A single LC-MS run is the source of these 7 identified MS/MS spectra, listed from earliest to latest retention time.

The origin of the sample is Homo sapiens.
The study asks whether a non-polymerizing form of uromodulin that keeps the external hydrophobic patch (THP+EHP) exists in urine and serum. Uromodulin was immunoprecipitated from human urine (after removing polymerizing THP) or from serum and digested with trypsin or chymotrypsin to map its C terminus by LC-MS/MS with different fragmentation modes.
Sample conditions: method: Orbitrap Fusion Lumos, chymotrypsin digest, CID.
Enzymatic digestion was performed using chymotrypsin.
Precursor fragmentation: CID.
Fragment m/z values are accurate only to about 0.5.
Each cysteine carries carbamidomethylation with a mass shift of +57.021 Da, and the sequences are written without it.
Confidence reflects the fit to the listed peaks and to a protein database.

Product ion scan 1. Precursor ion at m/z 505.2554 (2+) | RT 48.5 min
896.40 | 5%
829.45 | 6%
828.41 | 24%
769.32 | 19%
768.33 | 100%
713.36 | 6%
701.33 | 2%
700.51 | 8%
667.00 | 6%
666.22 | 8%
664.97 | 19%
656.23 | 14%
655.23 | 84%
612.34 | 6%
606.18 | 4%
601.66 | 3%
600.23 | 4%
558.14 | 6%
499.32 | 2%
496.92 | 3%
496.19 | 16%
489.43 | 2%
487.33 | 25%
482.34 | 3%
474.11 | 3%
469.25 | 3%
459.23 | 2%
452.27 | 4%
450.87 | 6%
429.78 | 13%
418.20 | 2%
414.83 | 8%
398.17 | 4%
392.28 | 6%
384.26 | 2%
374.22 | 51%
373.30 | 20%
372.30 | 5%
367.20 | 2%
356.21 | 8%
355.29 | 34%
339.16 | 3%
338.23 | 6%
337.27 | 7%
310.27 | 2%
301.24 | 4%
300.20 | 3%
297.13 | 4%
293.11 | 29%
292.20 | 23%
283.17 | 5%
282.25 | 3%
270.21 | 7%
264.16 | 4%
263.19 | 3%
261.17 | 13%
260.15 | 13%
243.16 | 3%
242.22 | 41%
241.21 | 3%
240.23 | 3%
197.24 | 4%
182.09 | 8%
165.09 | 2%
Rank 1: IKIPCTDY
Chance of being right: 99%
Bonds covered: 7 of 7
Protein's organism: Homo sapiens
Stretches of unproven order: none
Peak annotations: 182.09 [y1]; 242.22 [b2]; 297.13 [y2]; 337.27 [b3-H2O]; 355.29 [b3]; 356.21 [b3 13C]; 398.17 [y3]; 414.83 [b7++]; 452.27 [b4]; 496.19 [p-H2O++]; 558.14 [y4]; 612.34 [b5]; 655.23 [y5]; 656.23 [y5 13C]; 713.36 [b6]; 768.33 [y6]; 769.32 [y6 13C]; 828.41 [b7]; 829.45 [b7 13C]; 896.40 [y7]

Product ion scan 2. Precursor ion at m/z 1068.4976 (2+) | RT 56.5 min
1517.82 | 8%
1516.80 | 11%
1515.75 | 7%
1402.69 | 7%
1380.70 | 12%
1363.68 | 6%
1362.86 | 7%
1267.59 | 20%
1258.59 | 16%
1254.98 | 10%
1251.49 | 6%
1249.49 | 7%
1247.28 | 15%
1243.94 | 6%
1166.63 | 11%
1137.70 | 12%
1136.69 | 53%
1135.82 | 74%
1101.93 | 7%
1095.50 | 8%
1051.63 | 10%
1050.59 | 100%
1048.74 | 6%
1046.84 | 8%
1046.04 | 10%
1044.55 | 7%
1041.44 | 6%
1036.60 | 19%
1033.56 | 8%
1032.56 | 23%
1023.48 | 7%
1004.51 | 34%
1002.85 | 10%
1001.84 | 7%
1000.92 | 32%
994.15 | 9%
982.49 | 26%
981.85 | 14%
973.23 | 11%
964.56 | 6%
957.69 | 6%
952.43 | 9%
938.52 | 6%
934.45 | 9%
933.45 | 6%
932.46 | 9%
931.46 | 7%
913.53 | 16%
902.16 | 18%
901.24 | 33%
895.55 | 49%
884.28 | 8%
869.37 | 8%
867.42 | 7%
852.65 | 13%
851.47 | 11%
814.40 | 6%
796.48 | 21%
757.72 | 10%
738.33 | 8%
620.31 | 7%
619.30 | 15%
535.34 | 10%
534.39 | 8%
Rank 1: GGGAGGGDGGILTANEKSTM(ox)QEL
Chance of being right: 90%
Bonds covered: 5 of 22
Protein's organism: Homo sapiens
Stretches of unproven order: G1-I11, N15-E16, K17-L23
Peak annotations: 619.30 [y5-H2O]; 738.33 [b11-H2O]; 851.47 [b12-H2O]; 852.65 [y7]; 869.37 [b12]; 952.43 [b13-H2O]; 964.56 [y8-NH3]; 1023.48 [b14-H2O]; 1041.44 [b14]; 1095.50 [y9]; 1166.63 [y10]; 1267.59 [y11 or b16-NH3]; 1362.86 [y12-H2O]; 1380.70 [y12]

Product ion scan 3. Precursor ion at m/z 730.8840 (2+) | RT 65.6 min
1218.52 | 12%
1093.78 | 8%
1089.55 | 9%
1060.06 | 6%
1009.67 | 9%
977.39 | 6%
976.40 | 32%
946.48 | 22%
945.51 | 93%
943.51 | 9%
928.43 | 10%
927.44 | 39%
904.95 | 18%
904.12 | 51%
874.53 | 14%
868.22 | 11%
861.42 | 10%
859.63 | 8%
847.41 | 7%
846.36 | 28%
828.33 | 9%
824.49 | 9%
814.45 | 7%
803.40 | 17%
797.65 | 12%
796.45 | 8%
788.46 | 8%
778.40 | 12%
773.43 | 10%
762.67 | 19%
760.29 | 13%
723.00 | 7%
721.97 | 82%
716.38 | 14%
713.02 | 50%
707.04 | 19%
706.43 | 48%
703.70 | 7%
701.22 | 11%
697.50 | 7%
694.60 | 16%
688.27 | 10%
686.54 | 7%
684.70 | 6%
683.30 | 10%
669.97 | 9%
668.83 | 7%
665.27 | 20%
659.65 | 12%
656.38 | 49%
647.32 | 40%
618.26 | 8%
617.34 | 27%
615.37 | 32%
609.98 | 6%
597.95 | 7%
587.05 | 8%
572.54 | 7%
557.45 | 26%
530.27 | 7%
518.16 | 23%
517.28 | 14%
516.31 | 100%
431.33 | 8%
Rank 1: TQQGTATGTVPTSVL
Chance of being right: 90%
Bonds covered: 6 of 14
Protein's organism: Homo sapiens
Stretches of unproven order: T1-T5, P11-L15
Peak annotations: 516.31 [y5]; 517.28 [y5 13C]; 615.37 [y6]; 688.27 [b7]; 716.38 [y7]; 721.97 [p-H2O++]; 773.43 [y8]; 828.33 [b9-H2O]; 846.36 [b9]; 847.41 [b9 13C]; 874.53 [y9]; 927.44 [b10-H2O]; 945.51 [y10]; 946.48 [y10 13C]

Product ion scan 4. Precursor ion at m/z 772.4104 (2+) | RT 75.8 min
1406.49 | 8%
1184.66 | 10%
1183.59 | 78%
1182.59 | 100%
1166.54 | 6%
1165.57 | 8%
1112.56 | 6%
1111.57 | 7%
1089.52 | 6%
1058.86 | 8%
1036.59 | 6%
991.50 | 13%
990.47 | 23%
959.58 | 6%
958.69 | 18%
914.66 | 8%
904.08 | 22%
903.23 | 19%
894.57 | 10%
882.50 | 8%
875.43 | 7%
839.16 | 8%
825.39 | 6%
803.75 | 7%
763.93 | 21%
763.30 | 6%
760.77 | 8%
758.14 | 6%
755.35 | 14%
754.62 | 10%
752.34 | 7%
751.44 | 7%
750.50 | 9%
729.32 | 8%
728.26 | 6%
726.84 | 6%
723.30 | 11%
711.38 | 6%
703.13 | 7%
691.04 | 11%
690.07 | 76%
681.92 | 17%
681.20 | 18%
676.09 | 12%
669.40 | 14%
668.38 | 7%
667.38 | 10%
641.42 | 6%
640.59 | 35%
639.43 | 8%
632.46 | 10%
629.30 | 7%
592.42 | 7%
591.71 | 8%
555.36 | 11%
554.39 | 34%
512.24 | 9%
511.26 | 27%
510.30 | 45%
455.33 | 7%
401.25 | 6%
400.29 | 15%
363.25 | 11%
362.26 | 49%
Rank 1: KVQVVDVNDNAPVF
Chance of being right: 99%
Bonds covered: 8 of 13
Protein's organism: Homo sapiens
Stretches of unproven order: K1-V4, V7-N8, D9-N10
Peak annotations: 362.26 [y3]; 363.25 [y3 13C]; 455.33 [b4]; 554.39 [b5]; 555.36 [b5 13C]; 640.59 [b12++]; 669.40 [b6]; 690.07 [b13++]; 750.50 [b7-H2O]; 875.43 [y8]; 882.50 [b8]; 990.47 [y9]; 991.50 [y9 13C]; 1089.52 [y10]; 1111.57 [b10]; 1112.56 [b10 13C]; 1165.57 [b11-NH3]; 1166.54 [b11-NH3 13C]; 1182.59 [b11]; 1183.59 [b11 13C]

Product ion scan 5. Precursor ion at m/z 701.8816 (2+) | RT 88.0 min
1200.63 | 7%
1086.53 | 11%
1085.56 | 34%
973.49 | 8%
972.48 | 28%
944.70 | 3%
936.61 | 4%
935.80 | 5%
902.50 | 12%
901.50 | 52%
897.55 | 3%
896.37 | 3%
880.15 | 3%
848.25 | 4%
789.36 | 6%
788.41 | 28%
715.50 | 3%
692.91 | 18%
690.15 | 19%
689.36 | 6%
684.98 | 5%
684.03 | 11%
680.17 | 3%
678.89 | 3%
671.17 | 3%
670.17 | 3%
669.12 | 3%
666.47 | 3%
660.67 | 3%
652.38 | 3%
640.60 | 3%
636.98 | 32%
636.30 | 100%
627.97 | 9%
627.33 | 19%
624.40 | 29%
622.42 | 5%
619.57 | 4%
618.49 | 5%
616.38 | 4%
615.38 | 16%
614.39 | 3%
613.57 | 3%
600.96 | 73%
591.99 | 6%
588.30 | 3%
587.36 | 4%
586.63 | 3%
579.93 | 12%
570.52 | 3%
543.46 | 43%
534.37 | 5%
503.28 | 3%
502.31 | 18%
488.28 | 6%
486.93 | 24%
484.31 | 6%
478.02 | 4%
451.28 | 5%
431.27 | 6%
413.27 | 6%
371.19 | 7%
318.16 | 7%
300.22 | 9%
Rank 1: RSTQDTVIALDAL
Chance of being right: 99%
Bonds covered: 8 of 12
Stretches of unproven order: R1-D5
Peak annotations: 300.22 [y3-H2O]; 318.16 [y3]; 413.27 [y4-H2O]; 431.27 [y4]; 484.31 [y5-H2O]; 486.93 [b9++]; 502.31 [y5]; 503.28 [y5 13C]; 543.46 [b10++]; 588.30 [b5]; 600.96 [b11++]; 615.38 [y6]; 616.38 [y6 13C]; 636.30 [b12++]; 689.36 [b6]; 692.91 [p-H2O++]; 788.41 [b7]; 789.36 [b7 13C]; 901.50 [b8]; 902.50 [b8 13C]; 972.48 [b9]; 973.49 [b9 13C]; 1085.56 [b10]; 1086.53 [b10 13C]; 1200.63 [b11]

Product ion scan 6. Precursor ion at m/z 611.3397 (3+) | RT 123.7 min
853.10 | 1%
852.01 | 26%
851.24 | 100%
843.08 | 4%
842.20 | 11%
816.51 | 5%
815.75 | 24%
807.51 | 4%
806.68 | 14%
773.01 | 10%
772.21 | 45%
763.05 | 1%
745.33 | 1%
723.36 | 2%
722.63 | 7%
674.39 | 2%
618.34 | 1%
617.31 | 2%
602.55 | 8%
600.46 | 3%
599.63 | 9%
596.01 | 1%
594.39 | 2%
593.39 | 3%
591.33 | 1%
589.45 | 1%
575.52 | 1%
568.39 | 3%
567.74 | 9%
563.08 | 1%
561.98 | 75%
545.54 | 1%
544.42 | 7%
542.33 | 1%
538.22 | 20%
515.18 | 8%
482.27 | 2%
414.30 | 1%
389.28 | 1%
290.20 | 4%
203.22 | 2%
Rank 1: DMKVSLKTALQPMVSAL
Chance of being right: 90%
Bonds covered: 4 of 16
Protein's organism: Homo sapiens
Stretches of unproven order: D1-M13
Peak annotations: 290.20 [y3]; 515.18 [b14+++]; 599.63 [b11-H2O++]; 722.63 [b13++]; 772.21 [b14++]; 806.68 [b15-H2O++]; 815.75 [b15++]; 842.20 [b16-H2O++]; 851.24 [b16++]

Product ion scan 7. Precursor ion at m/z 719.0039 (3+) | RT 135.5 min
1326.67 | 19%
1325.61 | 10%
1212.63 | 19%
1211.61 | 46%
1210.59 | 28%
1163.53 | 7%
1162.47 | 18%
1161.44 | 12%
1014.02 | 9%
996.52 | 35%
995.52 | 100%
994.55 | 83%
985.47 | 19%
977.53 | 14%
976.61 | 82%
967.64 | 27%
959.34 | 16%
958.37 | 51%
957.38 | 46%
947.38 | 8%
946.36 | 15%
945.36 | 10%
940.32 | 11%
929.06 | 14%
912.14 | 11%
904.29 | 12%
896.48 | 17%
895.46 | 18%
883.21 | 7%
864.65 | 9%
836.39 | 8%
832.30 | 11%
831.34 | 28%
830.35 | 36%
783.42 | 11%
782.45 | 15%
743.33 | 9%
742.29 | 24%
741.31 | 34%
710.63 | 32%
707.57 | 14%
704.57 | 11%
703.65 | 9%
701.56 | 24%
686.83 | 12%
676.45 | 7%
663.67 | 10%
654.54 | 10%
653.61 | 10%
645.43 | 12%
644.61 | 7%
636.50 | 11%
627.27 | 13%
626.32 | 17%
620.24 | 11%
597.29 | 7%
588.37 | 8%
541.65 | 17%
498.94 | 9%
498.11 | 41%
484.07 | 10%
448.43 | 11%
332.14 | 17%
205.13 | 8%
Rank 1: (pyro)-QLGSGEARLVSEDPINDGEW
Chance of being right: 99%
Bonds covered: 10 of 19
Protein's organism: Homo sapiens
Stretches of unproven order: Q1-A7, P14-I15, N16-D17, G18-E19
Peak annotations: 205.13 [y1]; 448.43 [b9++]; 498.11 [b10++]; 541.65 [b11++]; 620.24 [y5]; 626.32 [b7]; 663.67 [b13++]; 782.45 [b8]; 830.35 [y7]; 883.21 [b17++]; 895.46 [b9]; 945.36 [y8]; 994.55 [b10]; 1161.44 [y10]; 1210.59 [b12]; 1325.61 [b13]